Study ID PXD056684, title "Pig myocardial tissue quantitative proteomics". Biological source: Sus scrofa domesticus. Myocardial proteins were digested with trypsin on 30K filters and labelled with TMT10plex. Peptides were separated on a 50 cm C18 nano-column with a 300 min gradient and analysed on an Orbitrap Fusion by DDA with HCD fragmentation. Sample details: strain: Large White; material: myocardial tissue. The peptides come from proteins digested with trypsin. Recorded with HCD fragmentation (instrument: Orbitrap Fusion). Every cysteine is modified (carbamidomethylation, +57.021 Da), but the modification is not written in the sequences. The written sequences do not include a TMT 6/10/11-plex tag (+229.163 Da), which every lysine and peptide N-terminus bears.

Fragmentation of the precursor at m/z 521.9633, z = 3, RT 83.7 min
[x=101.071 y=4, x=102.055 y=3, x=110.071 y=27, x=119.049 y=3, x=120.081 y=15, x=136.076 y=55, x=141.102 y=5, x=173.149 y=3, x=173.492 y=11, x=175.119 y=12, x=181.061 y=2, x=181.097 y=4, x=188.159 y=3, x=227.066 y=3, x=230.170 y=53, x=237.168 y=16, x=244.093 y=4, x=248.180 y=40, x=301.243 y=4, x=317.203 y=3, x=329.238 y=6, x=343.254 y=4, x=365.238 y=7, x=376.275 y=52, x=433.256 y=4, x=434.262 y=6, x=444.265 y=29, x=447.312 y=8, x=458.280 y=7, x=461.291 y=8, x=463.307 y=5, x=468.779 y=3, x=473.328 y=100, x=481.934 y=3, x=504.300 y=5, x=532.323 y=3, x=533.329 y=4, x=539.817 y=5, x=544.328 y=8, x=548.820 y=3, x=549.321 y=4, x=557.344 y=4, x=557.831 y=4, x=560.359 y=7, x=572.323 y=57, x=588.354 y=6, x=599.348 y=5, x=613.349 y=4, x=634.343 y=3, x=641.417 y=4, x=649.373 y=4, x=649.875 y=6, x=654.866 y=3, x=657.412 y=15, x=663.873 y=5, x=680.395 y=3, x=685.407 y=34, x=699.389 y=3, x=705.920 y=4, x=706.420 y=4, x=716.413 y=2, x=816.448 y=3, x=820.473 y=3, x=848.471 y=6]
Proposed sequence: VDQLYQDPK
Est. probability: 99%
Modifications: only the fixed ones | Monoisotopic mass: 1562.8710 Da | Precursor error: -1.9 ppm | Matched intensity: 63% | Bonds covered: 8 of 8 | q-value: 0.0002 | Stretches of unproven order: none
Fragment ions: 376.275 [y1], 473.328 [y2], 237.168 [y2^2], 588.354 [y3], 716.413 [y4], 329.238 [b1], 444.265 [b2], 572.323 [b3], 685.407 [b4], 848.471 [b5], 699.389 [y4-17], 301.243 [a1], 544.328 [a3], 657.412 [a4], 820.473 [a5], 244.093 [int. DQ], 101.071 [immonium Q], 136.076 [immonium Y], 230.170 [intact tag]